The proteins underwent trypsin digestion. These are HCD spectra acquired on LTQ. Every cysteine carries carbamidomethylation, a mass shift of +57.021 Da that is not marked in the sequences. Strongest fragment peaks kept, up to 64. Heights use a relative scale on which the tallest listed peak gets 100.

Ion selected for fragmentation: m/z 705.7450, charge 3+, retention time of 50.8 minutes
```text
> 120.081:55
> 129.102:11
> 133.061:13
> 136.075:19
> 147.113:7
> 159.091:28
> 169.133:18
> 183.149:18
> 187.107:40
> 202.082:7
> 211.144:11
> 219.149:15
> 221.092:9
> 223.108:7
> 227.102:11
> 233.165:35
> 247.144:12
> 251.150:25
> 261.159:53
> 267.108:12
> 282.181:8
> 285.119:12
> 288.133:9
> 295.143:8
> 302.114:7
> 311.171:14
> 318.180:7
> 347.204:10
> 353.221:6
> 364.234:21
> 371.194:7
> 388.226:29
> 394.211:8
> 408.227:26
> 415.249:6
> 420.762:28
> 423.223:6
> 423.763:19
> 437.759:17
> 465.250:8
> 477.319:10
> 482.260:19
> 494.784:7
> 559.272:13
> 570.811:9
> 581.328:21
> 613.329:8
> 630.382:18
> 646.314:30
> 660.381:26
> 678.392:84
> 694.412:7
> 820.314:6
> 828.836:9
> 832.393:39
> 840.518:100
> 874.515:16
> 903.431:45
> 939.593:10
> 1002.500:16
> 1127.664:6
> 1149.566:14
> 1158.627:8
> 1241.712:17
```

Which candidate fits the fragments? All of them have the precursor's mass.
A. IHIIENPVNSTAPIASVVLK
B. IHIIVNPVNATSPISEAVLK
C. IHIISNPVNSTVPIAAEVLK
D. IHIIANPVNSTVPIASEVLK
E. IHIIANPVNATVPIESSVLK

(C)
Compare the matched b and y ions: 4 for A, 4 for B, 15 for C, 4 for D and 5 for E.

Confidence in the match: very strong, 99%
Fragment assignments:
129.10 → y1-H2O
147.11 → y1
251.15 → b2
282.18 → int PIA
311.17 → int NPV
364.23 → b3
371.19 → int AAEV
388.23 → b7^2+
420.76 → y8^2+
437.76 → b8^2+
477.32 → b4
482.26 → int PIAAE
494.78 → b9^2+
581.33 → int PIAAEV
630.38 → y6
660.38 → b6-H2O
678.39 → b6
840.52 → y8
874.52 → b8
939.59 → y9
1127.66 → y11
1158.63 → b11-H2O
1241.71 → y12